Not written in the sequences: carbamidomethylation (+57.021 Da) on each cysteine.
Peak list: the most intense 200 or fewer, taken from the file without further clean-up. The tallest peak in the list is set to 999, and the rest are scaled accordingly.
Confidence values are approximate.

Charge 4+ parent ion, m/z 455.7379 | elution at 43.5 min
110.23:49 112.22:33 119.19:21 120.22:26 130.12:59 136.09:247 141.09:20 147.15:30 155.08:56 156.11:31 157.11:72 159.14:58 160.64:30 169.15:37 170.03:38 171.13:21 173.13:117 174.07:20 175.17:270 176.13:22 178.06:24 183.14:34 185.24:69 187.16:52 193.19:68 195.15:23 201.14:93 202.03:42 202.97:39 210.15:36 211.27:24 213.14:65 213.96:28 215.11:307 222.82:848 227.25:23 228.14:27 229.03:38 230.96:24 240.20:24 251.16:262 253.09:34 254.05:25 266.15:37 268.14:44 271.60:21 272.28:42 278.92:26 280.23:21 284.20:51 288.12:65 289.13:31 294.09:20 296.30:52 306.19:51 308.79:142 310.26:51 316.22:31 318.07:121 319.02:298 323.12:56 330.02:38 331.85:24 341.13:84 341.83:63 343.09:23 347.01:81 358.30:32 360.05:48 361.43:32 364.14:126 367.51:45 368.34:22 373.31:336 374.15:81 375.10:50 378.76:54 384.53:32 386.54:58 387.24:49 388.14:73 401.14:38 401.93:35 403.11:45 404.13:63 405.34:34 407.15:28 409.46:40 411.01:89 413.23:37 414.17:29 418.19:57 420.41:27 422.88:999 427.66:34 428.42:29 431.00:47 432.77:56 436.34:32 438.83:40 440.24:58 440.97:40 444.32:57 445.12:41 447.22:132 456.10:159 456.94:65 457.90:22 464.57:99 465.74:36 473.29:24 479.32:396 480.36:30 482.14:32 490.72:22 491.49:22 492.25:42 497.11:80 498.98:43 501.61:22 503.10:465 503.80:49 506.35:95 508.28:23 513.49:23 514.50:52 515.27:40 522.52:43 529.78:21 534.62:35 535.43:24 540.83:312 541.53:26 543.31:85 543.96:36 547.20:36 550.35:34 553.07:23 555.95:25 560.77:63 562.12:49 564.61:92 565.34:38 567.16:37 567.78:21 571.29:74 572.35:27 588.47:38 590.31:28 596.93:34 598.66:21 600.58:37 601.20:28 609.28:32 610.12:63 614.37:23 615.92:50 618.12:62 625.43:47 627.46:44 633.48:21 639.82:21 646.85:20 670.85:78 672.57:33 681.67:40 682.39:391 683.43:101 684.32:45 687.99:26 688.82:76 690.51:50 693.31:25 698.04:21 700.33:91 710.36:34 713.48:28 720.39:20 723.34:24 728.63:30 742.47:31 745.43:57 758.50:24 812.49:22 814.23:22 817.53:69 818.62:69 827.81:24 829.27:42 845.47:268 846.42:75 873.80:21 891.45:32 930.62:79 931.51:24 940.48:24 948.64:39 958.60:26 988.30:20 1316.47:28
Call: EAIDRDYIVEGDLRR
Estimated probability: 99%
PTMs: none; Calculated mass: 1818.9224 Da; Matched intensity: 39%; Protein: Small ribosomal subunit protein uS13 (rpsM, A9W4R8); Residues: 58-72; Taxon: Methylorubrum extorquens; Observed mass: 1818.922 Da
Matched peaks: immonium Y (136.09) | a2 (173.13) | y1 (175.17) | b2 (201.14) | b4^2 (215.11) | y3^2 (222.82) | y5^2 (308.79) | y6^2 (373.31) | y7^2 (422.88) | y3 (444.32) | y8^2 (479.32) | y12-H2O^3 (497.11) | y12^3 (503.10) | y13^3 (540.83) | y14^3 (564.61) | b6-H2O (682.39) | b6-H2O iso1 (683.43) | b6 (700.33)

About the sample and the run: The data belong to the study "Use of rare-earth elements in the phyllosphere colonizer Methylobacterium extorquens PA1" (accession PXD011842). Sampled organism(s): Methylorubrum extorquens PA1. Conditions of this sample: strain: PA1; material: bacterial cells. The proteins were cleaved with trypsin. The instrument was Orbitrap Fusion, and the fragmentation method was HCD. Fragment masses are of low resolution, good to about 0.5 m/z.